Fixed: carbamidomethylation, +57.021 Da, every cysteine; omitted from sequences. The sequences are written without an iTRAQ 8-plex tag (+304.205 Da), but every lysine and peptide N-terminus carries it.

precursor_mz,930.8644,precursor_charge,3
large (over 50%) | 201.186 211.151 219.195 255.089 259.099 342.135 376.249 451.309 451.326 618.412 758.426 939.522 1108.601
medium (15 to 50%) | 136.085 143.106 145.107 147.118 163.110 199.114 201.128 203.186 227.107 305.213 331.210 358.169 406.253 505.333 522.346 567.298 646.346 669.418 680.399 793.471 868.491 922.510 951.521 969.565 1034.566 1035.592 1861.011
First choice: TVIYSTPEDLVPLIYLFAK, 90%
Elemental formula: C120[13C]14H212N26[15N]2O35 | Mass error: -13.1 ppm | Explained intensity: 22% | Cleavages seen: 8 of 18 | Neutral mass: 2789.571 Da
Labelled peaks: cleaved tag at 305.21, b1 at 406.25, y1 at 451.33, b2 at 505.33, y2 at 522.35, b3 at 618.41, y3 at 669.42, b5 at 868.49, b6 at 969.57

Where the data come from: The sample originates from Arachis hypogaea. The sample: run type: fraction series; material: shell; extract: high-pH reversed-phase peptide fraction; itraq channels: mixed treatment conditions. Digest: trypsin. Source instrument: TripleTOF 5600.